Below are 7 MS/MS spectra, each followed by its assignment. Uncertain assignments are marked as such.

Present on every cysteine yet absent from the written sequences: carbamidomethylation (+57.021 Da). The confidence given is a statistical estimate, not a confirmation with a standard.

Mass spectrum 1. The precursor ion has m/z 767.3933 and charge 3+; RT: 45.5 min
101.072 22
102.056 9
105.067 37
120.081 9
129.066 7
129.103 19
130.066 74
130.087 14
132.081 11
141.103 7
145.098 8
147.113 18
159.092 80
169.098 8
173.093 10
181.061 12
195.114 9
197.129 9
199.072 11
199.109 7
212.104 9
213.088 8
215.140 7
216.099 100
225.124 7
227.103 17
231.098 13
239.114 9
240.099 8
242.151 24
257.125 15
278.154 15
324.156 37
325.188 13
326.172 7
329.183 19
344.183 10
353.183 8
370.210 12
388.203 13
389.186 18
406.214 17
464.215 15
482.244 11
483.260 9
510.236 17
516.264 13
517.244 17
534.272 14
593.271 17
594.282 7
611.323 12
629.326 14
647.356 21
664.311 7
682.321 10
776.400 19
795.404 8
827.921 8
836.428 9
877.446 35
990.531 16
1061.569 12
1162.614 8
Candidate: SQLQTAPPEWTALTEIQQMK
Conf.: confident
Next best: none in contention
Elemental formula: C101H162N26O33S
Peak identities: {"216.099": "b2", "159.092": "immonium W", "324.156": "int. PPE", "877.446": "y7", "242.151": "int. QL", "101.072": "immonium Q", "647.356": "y5", "129.103": "y1-H2O", "776.400": "y6", "329.183": "b3", "147.113": "y1", "389.186": "y3-NH3", "510.236": "int. PPEW", "517.244": "y4-NH3", "406.214": "y3", "227.103": "int. PE", "990.531": "y8", "278.154": "y2", "257.125": "int. QQ", "534.272": "y4", "130.087": "y1-NH3", "629.326": "b6", "231.098": "int. TE", "516.264": "y4-H2O", "388.203": "y3-H2O", "370.210": "int. QLQ", "1061.569": "y9", "199.072": "b2-NH3", "682.321": "int. PPEWTA", "173.093": "int. TA", "344.183": "int. LTE", "195.114": "int. PP", "102.056": "immonium E", "197.129": "int. LT-H2O", "836.428": "y14^2+", "213.088": "int. TE-H2O", "827.921": "y14-NH3^2+", "1162.614": "y10", "169.098": "int. AP", "145.098": "int. TA-CO", "215.140": "int. LT", "326.172": "int. LTE-H2O", "199.109": "int. PE-CO", "141.103": "int. AP-CO"}

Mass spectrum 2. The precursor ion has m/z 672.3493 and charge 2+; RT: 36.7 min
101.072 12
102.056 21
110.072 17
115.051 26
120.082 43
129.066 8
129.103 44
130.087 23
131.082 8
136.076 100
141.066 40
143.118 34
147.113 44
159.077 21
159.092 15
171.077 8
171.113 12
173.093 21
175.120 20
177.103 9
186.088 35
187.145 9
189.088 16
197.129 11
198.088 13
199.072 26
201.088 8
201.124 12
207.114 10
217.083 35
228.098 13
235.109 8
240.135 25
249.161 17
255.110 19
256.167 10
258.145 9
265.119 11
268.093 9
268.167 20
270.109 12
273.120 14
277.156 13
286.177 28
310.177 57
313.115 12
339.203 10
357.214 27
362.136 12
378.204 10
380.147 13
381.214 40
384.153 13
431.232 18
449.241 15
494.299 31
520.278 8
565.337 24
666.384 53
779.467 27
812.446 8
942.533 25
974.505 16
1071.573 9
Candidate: GGASEYITALAYK
Conf.: confident
Next best: none in contention
Elemental formula: C61H94N14O20
Peak identities: {"136.076": "immonium Y", "310.177": "y2", "666.384": "y6", "129.103": "y1-H2O", "147.113": "y1", "381.214": "y3", "141.066": "int. AS-H2O", "217.083": "int. SE", "186.088": "b3", "494.299": "y4", "286.177": "int. ITA", "357.214": "int. TALA", "779.467": "y7", "199.072": "int. SE-H2O", "115.051": "b2", "942.533": "y8", "565.337": "y5", "130.087": "y1-NH3", "102.056": "immonium E", "159.077": "int. AS", "173.093": "int. TA", "268.167": "int. ITA-H2O", "255.110": "b4-H2O", "249.161": "int. YI-CO", "189.088": "int. SE-CO", "449.241": "int. YITA", "273.120": "b4", "277.156": "int. YI", "380.147": "int. SEY", "384.153": "b5-H2O", "101.072": "int. GA-CO", "362.136": "int. SEY-H2O", "378.204": "int. YIT", "256.167": "int. ALA", "207.114": "int. AY-CO", "1071.573": "y9", "131.082": "int. AS-CO", "129.066": "int. GA", "235.109": "int. AY"}

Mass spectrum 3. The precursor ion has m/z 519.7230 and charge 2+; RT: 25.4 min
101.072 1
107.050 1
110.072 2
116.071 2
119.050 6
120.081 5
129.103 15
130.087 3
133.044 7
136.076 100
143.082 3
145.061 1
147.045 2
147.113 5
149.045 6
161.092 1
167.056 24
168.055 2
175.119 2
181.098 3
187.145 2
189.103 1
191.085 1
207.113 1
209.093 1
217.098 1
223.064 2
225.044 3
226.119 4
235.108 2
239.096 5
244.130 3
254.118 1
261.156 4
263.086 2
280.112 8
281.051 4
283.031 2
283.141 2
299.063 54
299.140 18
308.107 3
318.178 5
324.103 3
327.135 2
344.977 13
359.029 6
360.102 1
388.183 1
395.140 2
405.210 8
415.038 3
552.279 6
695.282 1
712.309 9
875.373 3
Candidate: YYCFSGNK
Conf.: confident
Next best: none in contention
Elemental formula: C47H63N11O14S
Peak identities: {"136.076": "immonium Y", "299.140": "a2", "129.103": "y1-H2O", "712.309": "y6", "280.112": "int. CF-CO", "405.210": "y4", "133.044": "immonium C(cam)", "552.279": "y5", "318.178": "y3", "147.113": "y1", "120.081": "immonium F", "261.156": "y2", "308.107": "int. CF", "130.087": "y1-NH3", "875.373": "y7", "244.130": "y2-NH3", "324.103": "int. YC", "395.140": "int. CFS", "327.135": "b2", "235.108": "int. FS", "695.282": "y6-NH3", "388.183": "y4-NH3", "145.061": "int. SG", "207.113": "int. FS-CO", "217.098": "int. FS-H2O"}

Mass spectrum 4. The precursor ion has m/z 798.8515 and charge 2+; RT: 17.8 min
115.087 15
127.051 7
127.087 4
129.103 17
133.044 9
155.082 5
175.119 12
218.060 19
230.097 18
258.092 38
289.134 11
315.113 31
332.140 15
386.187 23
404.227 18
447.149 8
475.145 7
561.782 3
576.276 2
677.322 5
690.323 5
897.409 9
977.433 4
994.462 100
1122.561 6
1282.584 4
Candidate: CGPCKPGYTGDQTR
Conf.: confident
Next best: none in contention
Elemental formula: C64H101N21O23S2
Peak identities: {"994.462": "y9", "258.092": "int. PC", "315.113": "b3", "386.187": "int. PCK", "218.060": "b2", "230.097": "int. PC-CO", "404.227": "y3", "175.119": "y1", "289.134": "int. CK", "897.409": "y8", "133.044": "a1", "447.149": "a4", "475.145": "b4", "1122.561": "y10", "155.082": "int. GP", "690.323": "y12^2+", "677.322": "y6", "127.087": "int. GP-CO", "977.433": "y9-NH3", "1282.584": "y11", "561.782": "y10^2+", "576.276": "y5"}

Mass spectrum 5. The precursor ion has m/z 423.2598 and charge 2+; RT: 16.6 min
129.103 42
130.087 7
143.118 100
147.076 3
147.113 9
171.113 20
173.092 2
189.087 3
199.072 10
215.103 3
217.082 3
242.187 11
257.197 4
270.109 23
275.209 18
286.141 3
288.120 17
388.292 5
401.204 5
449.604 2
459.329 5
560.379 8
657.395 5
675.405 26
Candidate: AVDTALKK
Conf.: confident
Next best: none in contention
Elemental formula: C37H68N10O12
Peak identities: {"143.118": "a2", "129.103": "y1-H2O", "675.405": "y6", "270.109": "int. DTA-H2O", "171.113": "b2", "275.209": "y2", "288.120": "int. DTA", "242.187": "int. LK", "199.072": "int. DT-H2O", "147.113": "y1", "560.379": "y5", "130.087": "y1-NH3", "657.395": "y6-H2O", "401.204": "int. DTAL", "388.292": "y3", "459.329": "y4", "257.197": "y2-H2O", "217.082": "int. DT", "215.103": "int. VD", "189.087": "int. DT-CO", "286.141": "b3", "173.092": "int. TA"}

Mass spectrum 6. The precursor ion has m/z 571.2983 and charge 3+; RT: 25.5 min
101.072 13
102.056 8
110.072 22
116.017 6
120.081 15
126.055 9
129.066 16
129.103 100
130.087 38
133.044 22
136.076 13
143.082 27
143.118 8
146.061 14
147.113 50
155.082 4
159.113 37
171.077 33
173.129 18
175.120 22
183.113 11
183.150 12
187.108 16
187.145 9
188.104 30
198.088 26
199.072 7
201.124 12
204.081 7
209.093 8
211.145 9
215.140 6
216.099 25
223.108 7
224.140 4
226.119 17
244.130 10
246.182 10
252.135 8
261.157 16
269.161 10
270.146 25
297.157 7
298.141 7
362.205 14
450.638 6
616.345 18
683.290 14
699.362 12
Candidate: none found

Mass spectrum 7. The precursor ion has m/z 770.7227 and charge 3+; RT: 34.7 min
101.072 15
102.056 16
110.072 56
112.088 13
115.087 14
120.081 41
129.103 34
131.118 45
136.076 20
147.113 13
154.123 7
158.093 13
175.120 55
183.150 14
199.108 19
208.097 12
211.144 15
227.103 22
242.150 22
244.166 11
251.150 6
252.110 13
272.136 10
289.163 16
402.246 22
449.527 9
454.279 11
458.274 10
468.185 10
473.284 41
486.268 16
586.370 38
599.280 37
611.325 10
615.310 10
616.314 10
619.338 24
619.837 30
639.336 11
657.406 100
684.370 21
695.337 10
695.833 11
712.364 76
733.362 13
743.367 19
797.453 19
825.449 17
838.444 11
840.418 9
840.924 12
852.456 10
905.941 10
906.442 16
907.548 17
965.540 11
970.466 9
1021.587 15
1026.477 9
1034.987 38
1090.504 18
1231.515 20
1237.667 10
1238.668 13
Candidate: not identified

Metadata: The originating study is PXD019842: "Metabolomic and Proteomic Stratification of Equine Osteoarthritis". The sample derives from Equus caballus. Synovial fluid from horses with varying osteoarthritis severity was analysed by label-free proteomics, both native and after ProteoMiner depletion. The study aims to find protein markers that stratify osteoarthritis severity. enzyme=trypsin. The measurements were made on Q Exactive.